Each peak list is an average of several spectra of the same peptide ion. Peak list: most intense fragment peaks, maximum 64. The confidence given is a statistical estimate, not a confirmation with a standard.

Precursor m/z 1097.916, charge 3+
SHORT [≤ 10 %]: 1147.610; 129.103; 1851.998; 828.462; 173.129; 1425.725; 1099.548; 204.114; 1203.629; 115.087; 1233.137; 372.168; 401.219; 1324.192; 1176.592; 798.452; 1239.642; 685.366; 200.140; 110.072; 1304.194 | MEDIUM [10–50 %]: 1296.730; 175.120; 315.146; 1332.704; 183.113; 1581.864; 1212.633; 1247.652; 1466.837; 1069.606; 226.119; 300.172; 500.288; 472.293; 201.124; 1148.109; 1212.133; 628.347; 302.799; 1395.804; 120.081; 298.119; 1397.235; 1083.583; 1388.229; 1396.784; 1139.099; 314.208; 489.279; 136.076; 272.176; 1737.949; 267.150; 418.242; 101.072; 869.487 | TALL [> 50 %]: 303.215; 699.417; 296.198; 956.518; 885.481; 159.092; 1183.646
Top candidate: VTLWQGLAEQSNLNGVDAVINLAGEPIADKR (prob. 99%)
Modified residues: none; Formula: C144H235N41O47; Calculated mass: 3290.7259 Da; Backbone bonds with an ion: 25 of 30; Stretches of unproven order: V1-T2, S11-L13, G15-V16, P26-I27
Marked peaks: Imm-Q (101.07), Imm-W (159.09), a2 (173.13), y1 (175.12), b2-H2O (183.11), b2 (201.12), int LW-CO (272.18), b3-H2O (296.20), int LW (300.17), y2 (303.22), b3 (314.21), int WQ (315.15), int WQG (372.17), y3-NH3 (401.22), y3 (418.24), a4 (472.29), y4 (489.28), b4 (500.29), b5 (628.35), b6 (685.37), y6 (699.42), b7 (798.45), y7 (828.46), b8 (869.49), y8 (885.48), y9 (956.52), y10 (1069.61), y21++ (1083.58), y22-NH3++ (1139.10), y22++ (1147.61), y22++ isotope (1148.11), y11 (1183.65), y23-NH3++ (1203.63), y23++ (1212.13), y23++ isotope (1212.63), y24++ (1247.65), y12 (1296.73), y25++ (1304.19), y26-NH3++ (1324.19), y26++ (1332.70), y27-NH3++ (1388.23), y13 (1395.80), y13 isotope (1396.78), y14 (1466.84), y15 (1581.86), y17 (1737.95), y18 (1852.00)

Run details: Sample: Escherichia coli. Fragmentation method: HCD.